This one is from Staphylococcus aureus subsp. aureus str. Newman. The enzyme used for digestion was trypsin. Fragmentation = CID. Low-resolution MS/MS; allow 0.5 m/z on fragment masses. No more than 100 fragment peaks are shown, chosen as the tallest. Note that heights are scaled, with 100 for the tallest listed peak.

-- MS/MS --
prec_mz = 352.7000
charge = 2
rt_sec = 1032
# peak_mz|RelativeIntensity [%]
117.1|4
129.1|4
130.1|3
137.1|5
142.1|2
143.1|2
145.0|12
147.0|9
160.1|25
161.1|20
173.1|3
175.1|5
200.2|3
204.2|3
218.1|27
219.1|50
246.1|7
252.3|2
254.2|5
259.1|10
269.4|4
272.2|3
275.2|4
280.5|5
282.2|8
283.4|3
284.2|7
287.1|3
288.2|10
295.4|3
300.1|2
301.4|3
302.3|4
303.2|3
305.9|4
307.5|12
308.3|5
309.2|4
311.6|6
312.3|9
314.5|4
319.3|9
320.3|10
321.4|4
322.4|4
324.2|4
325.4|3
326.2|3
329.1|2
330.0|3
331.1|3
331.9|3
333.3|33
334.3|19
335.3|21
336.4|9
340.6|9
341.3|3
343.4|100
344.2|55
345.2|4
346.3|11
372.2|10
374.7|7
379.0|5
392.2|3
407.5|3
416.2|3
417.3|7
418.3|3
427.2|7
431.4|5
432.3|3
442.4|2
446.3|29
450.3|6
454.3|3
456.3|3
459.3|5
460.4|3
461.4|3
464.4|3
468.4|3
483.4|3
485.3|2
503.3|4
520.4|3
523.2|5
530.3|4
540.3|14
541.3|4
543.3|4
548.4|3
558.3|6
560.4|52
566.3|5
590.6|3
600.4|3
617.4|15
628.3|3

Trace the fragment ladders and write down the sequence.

For precursor m/z 352.7000 and charge 2+: neutral mass 703.385 Da.

y series | from C-terminus | start H2O + H+ (19.018):
y1 147.0: +128.0 = K/Q
y2 246.1: +99.1 = V
y3 333.3: +87.2 = S
y4 446.3: +113.0 = L/I
y5 560.4: +114.1 = N
y6 617.4: +57.0 = G
Taking the last y ion from MH+ leaves 87.0 = S

The b series goes from the N-terminus, and its starting value is a proton (1.007):
b2 145.0: +144.0 = a gap that could be G + S
b3 259.1: +114.1 = N
b4 372.2: +113.1 = L/I
b5 459.3: +87.1 = S
b6 558.3: +99.0 = V
From the last b ion up to MH+ less water: 128.1 = K/Q

Peptide matched to the spectrum: SGNISVK, computed mass 703.386 Da. These steps cannot tell L from I or K from Q.

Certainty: almost certain
Interpreted peaks: 145.0 b(2), 147.0 y(1), 246.1 y(2), 259.1 b(3), 333.3 y(3), 343.4 parent-H2O++, 372.2 b(4), 446.3 y(4), 459.3 b(5), 540.3 b(6)-H2O, 558.3 b(6), 560.4 y(5), 617.4 y(6)